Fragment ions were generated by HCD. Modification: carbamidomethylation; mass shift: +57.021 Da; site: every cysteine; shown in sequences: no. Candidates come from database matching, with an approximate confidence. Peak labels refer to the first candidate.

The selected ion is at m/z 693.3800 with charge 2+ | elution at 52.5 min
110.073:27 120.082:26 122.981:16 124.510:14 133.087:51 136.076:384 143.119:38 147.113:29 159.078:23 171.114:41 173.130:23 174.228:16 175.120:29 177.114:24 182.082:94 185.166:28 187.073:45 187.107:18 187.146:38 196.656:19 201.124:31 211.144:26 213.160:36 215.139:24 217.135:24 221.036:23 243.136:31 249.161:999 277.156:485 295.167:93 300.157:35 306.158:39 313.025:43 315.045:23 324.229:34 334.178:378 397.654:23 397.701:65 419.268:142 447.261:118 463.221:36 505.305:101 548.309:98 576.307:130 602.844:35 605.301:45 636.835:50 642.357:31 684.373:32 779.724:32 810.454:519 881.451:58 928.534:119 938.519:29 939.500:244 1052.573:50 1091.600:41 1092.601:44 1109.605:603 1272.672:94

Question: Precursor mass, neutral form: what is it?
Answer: It is 1384.745 Da, since (m/z − 1.00728) × 2 gives that value.

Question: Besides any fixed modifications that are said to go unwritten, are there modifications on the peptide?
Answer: No, none.

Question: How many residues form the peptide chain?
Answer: 12 amino acid residues.

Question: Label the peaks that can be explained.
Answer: {"110.07": "imm H", "136.08": "imm Y", "143.12": "int. GL-CO", "171.11": "int. GL", "182.08": "y1+", "211.14": "int. PL", "215.14": "int. LE-CO", "243.14": "int. LE", "249.16": "a2+", "277.16": "b2+", "295.17": "y2+", "300.16": "int. GLE", "306.16": "int. PAH", "324.23": "int. PLL", "334.18": "b3+", "419.27": "a4+", "447.26": "b4+", "463.22": "int. YGLE", "505.31": "y4+", "548.31": "a5+", "576.31": "b5+", "602.84": "b11++", "636.84": "y11++", "642.36": "y5+", "684.37": "parent-H2O++", "810.45": "y7+", "881.45": "b8+", "939.50": "y8+", "1052.57": "y9+", "1091.60": "b10+", "1092.60": "b10+ 13C", "1109.61": "y10+", "1272.67": "y11+"}

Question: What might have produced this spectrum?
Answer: LYGLEPAHPLLY (confident)

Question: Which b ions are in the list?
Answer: b2, b3, b4, b5, b8, b10 and b11.